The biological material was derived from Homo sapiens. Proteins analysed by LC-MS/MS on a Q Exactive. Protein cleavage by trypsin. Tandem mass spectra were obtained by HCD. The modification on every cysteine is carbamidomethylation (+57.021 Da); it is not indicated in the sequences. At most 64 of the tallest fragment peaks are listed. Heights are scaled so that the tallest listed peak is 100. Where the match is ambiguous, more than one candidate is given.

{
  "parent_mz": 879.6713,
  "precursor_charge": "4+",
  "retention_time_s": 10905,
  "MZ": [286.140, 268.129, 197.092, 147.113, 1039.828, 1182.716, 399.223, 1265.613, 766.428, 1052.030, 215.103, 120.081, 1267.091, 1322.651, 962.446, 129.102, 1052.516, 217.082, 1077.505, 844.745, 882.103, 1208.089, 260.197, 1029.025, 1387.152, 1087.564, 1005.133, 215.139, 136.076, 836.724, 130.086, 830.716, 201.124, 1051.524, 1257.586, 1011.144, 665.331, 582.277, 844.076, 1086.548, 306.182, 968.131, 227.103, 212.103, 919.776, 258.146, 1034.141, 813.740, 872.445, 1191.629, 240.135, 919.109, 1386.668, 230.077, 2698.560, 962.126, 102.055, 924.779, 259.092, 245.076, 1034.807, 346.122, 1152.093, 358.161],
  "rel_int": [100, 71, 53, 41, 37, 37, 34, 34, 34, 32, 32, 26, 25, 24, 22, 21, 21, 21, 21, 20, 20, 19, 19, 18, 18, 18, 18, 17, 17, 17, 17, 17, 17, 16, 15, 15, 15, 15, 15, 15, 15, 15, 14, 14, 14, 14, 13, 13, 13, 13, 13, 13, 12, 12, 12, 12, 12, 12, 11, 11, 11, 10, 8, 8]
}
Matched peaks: 102.06 (immonium E), 129.10 (y1-H2O+), 130.09 (y1-NH3+), 136.08 (immonium Y), 147.11 (y1+), 197.09 (b2-H2O+), 201.12 (internal-LS), 215.10 (b2+), 217.08 (internal-SE), 230.08 (internal-DN), 245.08 (internal-ED), 258.15 (a3+), 259.09 (internal-EE), 260.20 (y2+), 268.13 (b3-H2O+), 286.14 (b3+), 346.12 (internal-SEE), 358.16 (internal-ELD), 399.22 (b4+), 844.08 (y21+++), 924.78 (y23+++), 1029.03 (y17++), 1039.83 (y26+++), 1077.51 (y27+++), 1086.55 (y18++), 1208.09 (y20++), 1265.61 (y21++), 1386.67 (y23++)
Rank 1: [Acetyl]-ATALSEEELDNEDYYSLLNVRREASSEELK (0.90)
Modifications: acetylation on the N-terminus | Calculated monoisotopic mass: 3514.6587 Da | Precursor error: -0.7 ppm | Matched intensity: 53% | Protein match: DnaJ homolog subfamily C member 11 (DNAJC11, Q9NVH1) | Residues: 2-31 | Taxon: Homo sapiens | Neutral mass: 3514.656 Da